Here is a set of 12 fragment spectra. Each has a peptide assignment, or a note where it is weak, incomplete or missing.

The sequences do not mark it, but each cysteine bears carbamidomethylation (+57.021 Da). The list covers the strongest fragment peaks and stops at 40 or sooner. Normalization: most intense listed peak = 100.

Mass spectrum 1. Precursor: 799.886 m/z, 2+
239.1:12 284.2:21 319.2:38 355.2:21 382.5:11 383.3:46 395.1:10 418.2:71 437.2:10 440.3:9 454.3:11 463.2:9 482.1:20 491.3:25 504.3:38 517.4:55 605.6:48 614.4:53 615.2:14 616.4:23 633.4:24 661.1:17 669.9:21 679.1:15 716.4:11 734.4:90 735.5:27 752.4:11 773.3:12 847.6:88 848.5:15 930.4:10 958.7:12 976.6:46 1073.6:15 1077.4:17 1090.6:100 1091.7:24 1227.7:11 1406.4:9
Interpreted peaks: 504.3 (y4+); 633.4 (y5+); 734.4 (y6+); 847.6 (y7+); 976.6 (y8+); 1090.6 (y9+); 1227.7 (y10+); 614.4 (y10++); 679.1 (y11++); 752.4 (b6+); 616.4 (y5-NH3+); 716.4 (y6-H2O+); 1073.6 (y9-NH3+); 669.9 (y11-H2O++); 355.2 (b3-NH3+); 491.3 (b4-H2O+); 735.5 (y6+ isotope); 848.5 (y7+ isotope); 1091.7 (y9+ isotope)
What it could be:
1) ELEHNELTETVER, 99%
Matched intensity: 59%
Bonds covered: 8 of 12
Measured neutral mass: 1597.757 Da

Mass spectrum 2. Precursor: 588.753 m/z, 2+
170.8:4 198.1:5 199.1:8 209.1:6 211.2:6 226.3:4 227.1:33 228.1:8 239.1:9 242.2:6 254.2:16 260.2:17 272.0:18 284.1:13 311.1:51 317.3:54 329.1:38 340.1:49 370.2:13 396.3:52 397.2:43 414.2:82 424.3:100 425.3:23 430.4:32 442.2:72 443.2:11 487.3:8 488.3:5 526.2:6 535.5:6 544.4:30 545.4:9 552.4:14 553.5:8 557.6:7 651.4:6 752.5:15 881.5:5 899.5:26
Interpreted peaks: 651.4 (y5+); 752.5 (y6+); 899.5 (y7+); 526.2 (b4+); 881.5 (y7-H2O+); 260.2 (b2-H2O+)
What it could be:
1) NYFTETDMR, 90%
Matched intensity: 8%
Bonds covered: 3 of 8
Measured neutral mass: 1175.491 Da

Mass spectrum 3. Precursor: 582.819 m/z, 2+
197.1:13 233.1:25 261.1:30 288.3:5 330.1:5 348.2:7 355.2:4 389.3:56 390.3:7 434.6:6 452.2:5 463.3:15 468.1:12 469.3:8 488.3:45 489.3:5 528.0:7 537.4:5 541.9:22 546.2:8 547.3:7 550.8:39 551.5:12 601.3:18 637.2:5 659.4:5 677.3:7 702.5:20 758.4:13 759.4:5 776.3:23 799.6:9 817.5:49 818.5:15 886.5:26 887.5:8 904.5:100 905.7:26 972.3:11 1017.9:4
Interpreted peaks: 288.3 (y2+); 389.3 (y3+); 488.3 (y4+); 601.3 (y5+); 702.5 (y6+); 817.5 (y7+); 904.5 (y8+); 261.1 (b2+); 348.2 (b3+); 463.3 (b4+); 677.3 (b6+); 776.3 (b7+); 886.5 (y8-H2O+); 330.1 (b3-H2O+); 546.2 (b5-H2O+); 659.4 (b6-H2O+); 758.4 (b7-H2O+); 233.1 (a2+); 390.3 (y3+ isotope); 489.3 (y4+ isotope); 759.4 (b7-H2O+ isotope); 818.5 (y7+ isotope); 905.7 (y8+ isotope)
What it could be:
1) M(+15.99)LSDTIVTIR, 99%
Matched intensity: 74%
Bonds covered: 7 of 9
Measured neutral mass: 1163.623 Da

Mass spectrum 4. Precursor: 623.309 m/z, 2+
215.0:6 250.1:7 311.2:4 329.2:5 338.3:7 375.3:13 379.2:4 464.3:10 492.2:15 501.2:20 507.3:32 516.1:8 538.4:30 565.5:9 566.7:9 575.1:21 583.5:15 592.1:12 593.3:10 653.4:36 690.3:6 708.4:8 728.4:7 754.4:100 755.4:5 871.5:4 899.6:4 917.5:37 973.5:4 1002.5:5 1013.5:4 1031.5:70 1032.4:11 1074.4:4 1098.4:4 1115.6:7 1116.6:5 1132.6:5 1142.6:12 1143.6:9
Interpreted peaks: 375.3 (y3+); 538.4 (y4+); 653.4 (y5+); 754.4 (y6+); 917.5 (y7+); 1031.5 (y8+); 1132.6 (y9+); 566.7 (y9++); 329.2 (b3+); 492.2 (b4+); 708.4 (b6+); 871.5 (b7+); 899.6 (y7-H2O+); 1013.5 (y8-H2O+); 507.3 (y8-H2O++); 1115.6 (y9-NH3+); 311.2 (b3-H2O+); 690.3 (b6-H2O+); 464.3 (a4+); 755.4 (y6+ isotope); 1032.4 (y8+ isotope); 1116.6 (y9-NH3+ isotope)
What it could be:
1) LTNYTDYSLR, 50%
2) LTNYTDYSIR, 50%
These differ only by I and L, which have the same mass.
Measured neutral mass: 1244.603 Da

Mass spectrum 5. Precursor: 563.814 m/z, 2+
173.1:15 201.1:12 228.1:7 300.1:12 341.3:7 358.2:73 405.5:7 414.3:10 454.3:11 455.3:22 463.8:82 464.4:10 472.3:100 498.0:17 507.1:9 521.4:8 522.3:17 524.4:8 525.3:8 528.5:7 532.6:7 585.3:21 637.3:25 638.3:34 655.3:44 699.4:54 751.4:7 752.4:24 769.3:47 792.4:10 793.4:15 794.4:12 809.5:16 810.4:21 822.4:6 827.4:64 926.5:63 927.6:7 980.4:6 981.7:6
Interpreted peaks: 358.2 (y3+); 472.3 (y4+); 585.3 (y5+); 699.4 (y6+); 827.4 (y7+); 414.3 (y7++); 926.5 (y8+); 463.8 (y8++); 201.1 (b2+); 300.1 (b3+); 655.3 (b6+); 769.3 (b7+); 980.4 (b9+); 341.3 (y3-NH3+); 454.3 (y4-H2O+); 455.3 (y4-NH3+); 809.5 (y7-H2O+); 810.4 (y7-NH3+); 524.4 (b5-H2O+); 637.3 (b6-H2O+); 638.3 (b6-NH3+); 751.4 (b7-H2O+); 752.4 (b7-NH3+); 173.1 (a2+); 927.6 (y8+ isotope)
What it could be:
1) SIVQNINPNK, 99%
Matched intensity: 84%
Bonds covered: 7 of 9
Measured neutral mass: 1125.613 Da

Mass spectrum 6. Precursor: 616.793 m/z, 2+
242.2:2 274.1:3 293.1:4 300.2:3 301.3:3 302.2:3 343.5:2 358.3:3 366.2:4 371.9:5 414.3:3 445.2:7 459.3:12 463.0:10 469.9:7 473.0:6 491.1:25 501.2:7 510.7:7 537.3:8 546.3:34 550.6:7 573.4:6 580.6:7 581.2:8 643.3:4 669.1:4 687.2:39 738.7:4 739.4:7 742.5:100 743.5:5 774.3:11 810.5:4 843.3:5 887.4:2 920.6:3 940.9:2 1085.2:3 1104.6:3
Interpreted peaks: 459.3 (y4+); 546.3 (y5+); 742.5 (y7+); 491.1 (b4+); 687.2 (b6+); 774.3 (b7+); 887.4 (y8-H2O+); 1104.6 (y10-NH3+); 669.1 (b6-H2O+); 843.3 (b8-H2O+); 300.2 (a3+); 463.0 (a4+); 743.5 (y7+ isotope)
What it could be:
1) (-17.03)-QDTYPVSSPQK, 90%
Matched intensity: 66%
Bonds covered: 3 of 10
Measured neutral mass: 1231.571 Da

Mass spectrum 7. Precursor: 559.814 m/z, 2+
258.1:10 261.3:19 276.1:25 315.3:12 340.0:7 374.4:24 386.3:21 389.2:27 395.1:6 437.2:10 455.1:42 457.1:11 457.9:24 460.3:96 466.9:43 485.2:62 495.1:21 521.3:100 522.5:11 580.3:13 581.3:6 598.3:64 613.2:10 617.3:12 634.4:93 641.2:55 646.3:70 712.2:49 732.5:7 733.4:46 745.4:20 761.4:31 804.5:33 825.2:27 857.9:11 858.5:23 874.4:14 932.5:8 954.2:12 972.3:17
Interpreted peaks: 261.3 (y2+); 374.4 (y3+); 521.3 (y4+); 634.4 (y5+); 733.4 (y6+); 804.5 (y7+); 932.5 (y8+); 466.9 (y8++); 315.3 (b3+); 386.3 (b4+); 485.2 (b5+); 598.3 (b6+); 745.4 (b7+); 858.5 (b8+); 972.3 (b9+); 617.3 (y5-NH3+); 580.3 (b6-H2O+); 522.5 (y4+ isotope)
What it could be:
1) GEQAVLFLNK, 99%
Matched intensity: 52%
Bonds covered: 8 of 9
Measured neutral mass: 1117.613 Da

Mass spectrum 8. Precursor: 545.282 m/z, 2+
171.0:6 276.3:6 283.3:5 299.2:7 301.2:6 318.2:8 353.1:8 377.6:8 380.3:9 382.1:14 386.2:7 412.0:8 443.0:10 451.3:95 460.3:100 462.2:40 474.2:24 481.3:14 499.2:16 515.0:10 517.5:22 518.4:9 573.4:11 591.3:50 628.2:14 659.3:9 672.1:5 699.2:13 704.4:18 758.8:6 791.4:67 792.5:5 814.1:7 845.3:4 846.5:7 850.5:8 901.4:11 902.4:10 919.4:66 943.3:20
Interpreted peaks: 276.3 (y2+); 462.2 (y3+); 591.3 (y4+); 704.4 (y5+); 353.1 (y5++); 791.4 (y6+); 919.4 (y7+); 460.3 (y7++); 171.0 (b2+); 299.2 (b3+); 386.2 (b4+); 499.2 (b5+); 628.2 (b6+); 943.3 (b8+); 901.4 (y7-H2O+); 451.3 (y7-H2O++); 481.3 (b5-H2O+); 792.5 (y6+ isotope)
What it could be:
1) AVQSLEWEK, 99%
Matched intensity: 72%
Bonds covered: 7 of 8
Measured neutral mass: 1088.549 Da

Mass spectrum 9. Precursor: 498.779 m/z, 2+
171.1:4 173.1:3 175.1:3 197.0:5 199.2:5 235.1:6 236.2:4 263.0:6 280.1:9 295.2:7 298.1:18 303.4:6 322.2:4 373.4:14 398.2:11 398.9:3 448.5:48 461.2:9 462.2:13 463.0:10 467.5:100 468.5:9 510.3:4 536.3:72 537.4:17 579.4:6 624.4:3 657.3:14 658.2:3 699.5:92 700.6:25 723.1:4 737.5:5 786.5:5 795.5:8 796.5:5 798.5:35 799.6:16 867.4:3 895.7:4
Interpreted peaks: 175.1 (y1+); 373.4 (y3+); 536.3 (y4+); 699.5 (y5+); 798.5 (y6+); 895.7 (y7+); 448.5 (y7++); 199.2 (b2+); 298.1 (b3+); 461.2 (b4+); 624.4 (b5+); 280.1 (b3-H2O+); 171.1 (a2+); 537.4 (y4+ isotope); 700.6 (y5+ isotope); 799.6 (y6+ isotope)
What it could be:
1) TPVYYVVR, 99%
Matched intensity: 60%
Bonds covered: 6 of 7
Measured neutral mass: 995.543 Da

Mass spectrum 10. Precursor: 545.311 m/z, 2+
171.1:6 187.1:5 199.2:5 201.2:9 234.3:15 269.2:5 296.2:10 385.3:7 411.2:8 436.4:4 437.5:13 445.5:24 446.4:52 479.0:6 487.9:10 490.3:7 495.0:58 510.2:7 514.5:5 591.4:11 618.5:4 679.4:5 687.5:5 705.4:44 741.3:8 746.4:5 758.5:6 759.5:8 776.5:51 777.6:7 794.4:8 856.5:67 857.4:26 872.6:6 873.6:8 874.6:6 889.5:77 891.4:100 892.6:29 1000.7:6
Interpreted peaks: 490.3 (y4+); 591.4 (y5+); 705.4 (y6+); 776.5 (y7+); 889.5 (y8+); 445.5 (y8++); 201.2 (b2+); 385.3 (b4+); 687.5 (y6-H2O+); 758.5 (y7-H2O+); 759.5 (y7-NH3+); 872.6 (y8-NH3+); 436.4 (y8-H2O++); 296.2 (b3-H2O+); 777.6 (y7+ isotope)
What it could be:
1) VTIANTTLEK, 99%
Matched intensity: 37%
Bonds covered: 5 of 9
Measured neutral mass: 1088.607 Da

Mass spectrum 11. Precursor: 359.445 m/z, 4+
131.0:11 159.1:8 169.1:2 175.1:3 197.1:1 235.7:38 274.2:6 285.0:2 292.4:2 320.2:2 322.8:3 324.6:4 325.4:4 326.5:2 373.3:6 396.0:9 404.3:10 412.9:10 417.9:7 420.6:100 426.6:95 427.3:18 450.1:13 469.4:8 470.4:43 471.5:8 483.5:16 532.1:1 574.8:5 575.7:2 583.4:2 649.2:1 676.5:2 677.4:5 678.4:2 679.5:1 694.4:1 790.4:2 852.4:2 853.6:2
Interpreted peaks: 175.1 (y1+); 274.2 (y2+); 373.3 (y3+); 470.4 (y4+); 235.7 (y4++); 574.8 (y10++); 450.1 (y12+++); 159.1 (b2+); 852.4 (b8+); 483.5 (b9++); 417.9 (b8-H2O++); 131.0 (a2+); 426.6 (b8++ or y11+++); 471.5 (y4+ isotope)
What it could be:
1) SAQGSHFHIPVVR, 99%
Matched intensity: 57%
Bonds covered: 8 of 12
Measured neutral mass: 1433.751 Da

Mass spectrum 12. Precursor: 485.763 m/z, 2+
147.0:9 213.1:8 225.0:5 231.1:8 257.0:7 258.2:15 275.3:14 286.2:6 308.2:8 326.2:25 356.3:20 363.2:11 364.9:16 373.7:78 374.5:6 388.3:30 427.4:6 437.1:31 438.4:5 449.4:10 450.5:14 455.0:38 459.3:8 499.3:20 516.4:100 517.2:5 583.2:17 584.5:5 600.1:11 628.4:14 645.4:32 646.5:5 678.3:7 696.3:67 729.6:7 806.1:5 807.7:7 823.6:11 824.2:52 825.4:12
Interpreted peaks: 147.0 (y1+); 275.3 (y2+); 388.3 (y3+); 516.4 (y4+); 645.4 (y5+); 373.7 (y6++); 225.0 (b2+); 326.2 (b3+); 455.0 (b4+); 583.2 (b5+); 696.3 (b6+); 824.2 (b7+); 257.0 (y2-H2O+); 258.2 (y2-NH3+); 499.3 (y4-NH3+); 628.4 (y5-NH3+); 729.6 (y6-NH3+); 364.9 (y6-H2O++); 308.2 (b3-H2O+); 437.1 (b4-H2O+); 678.3 (b6-H2O+); 646.5 (y5+ isotope); 825.4 (b7+ isotope)
What it could be:
1) (-17.03)-QITEQLQK, 99%
Matched intensity: 81%
Bonds covered: 6 of 7
Measured neutral mass: 969.511 Da

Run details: Sample organism: Bacillus subtilis subsp. subtilis str. 168. Proteolysis: trypsin. Acquired on Q Exactive Plus. Fragments were measured at unit resolution, so match them within 0.5 m/z.